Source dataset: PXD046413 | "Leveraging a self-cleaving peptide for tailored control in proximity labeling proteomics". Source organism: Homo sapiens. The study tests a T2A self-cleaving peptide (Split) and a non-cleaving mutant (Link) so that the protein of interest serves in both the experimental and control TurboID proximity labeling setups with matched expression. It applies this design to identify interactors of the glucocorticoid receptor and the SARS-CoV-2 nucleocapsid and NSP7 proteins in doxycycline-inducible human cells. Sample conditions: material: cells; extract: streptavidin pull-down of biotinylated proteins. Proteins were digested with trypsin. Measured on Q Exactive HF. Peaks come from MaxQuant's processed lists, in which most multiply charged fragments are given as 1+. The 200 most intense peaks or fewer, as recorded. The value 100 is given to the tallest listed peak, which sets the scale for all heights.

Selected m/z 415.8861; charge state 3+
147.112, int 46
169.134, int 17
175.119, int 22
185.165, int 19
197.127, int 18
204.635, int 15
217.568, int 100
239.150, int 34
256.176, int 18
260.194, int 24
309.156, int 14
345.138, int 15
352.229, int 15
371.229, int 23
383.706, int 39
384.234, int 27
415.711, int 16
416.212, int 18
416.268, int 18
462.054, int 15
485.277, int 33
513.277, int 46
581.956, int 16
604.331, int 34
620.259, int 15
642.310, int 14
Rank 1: VRQEESEQIK - 0.99
Modifications: none
Molecular formula: C51H88N16O20
Calculated monoisotopic mass: 1244.6361 Da
Matched intensity: 40%
Taxon: Homo sapiens
Order not shown by the fragments: V1-R2, S6-Q8
Peak identities:
- 147.11: y1
- 239.15: b2-NH3
- 256.18: b2
- 260.19: y2
- 345.14: int(SEQ)
- 371.23: y3-NH3
- 384.23: b3
- 513.28: b4
- 604.33: y5